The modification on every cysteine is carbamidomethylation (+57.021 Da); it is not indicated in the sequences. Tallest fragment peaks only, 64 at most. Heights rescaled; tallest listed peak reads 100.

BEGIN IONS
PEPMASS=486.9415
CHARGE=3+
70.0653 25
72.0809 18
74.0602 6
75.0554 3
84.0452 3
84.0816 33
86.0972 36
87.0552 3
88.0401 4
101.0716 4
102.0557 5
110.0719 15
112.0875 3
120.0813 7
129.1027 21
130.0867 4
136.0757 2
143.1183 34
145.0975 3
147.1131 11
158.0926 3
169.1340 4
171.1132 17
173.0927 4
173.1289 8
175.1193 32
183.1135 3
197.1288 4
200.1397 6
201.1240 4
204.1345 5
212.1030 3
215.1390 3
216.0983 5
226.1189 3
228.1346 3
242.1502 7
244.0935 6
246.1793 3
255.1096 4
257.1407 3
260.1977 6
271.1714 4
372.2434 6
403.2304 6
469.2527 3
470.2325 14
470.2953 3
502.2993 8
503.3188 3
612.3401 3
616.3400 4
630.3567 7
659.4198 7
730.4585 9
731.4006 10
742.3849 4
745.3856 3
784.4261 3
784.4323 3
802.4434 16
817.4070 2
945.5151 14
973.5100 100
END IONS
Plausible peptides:
1. KNGTIPYLRPDGK	strong, 90%
PTMs: none; Matched intensity: 28%; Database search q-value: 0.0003; Species: Streptomyces rimosus; Order not fixed by the main ion series: K1-I5, P6-D11
Marked peaks: 70.0653 = Imm-P, 74.0602 = y1++, 84.0816 = Imm-K-NH3, 86.0972 = Imm-L/I, 87.0552 = Imm-N, 88.0401 = Imm-D, 112.0875 = Imm-R-NH3, 129.1027 = y1-H2O, 130.0867 = y1-NH3, 136.0757 = Imm-Y, 147.1131 = y1, 204.1345 = y2, 226.1189 = b2-NH3, 945.5151 = y8

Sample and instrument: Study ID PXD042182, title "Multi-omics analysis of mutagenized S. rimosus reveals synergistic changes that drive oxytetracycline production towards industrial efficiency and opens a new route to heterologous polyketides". The sample was sourced from Streptomyces rimosus subsp. rimosus. Digestion was done with trypsin. Spectra were acquired on Q Exactive HF. Fragments with a clear isotope pattern were recalculated as singly charged ions.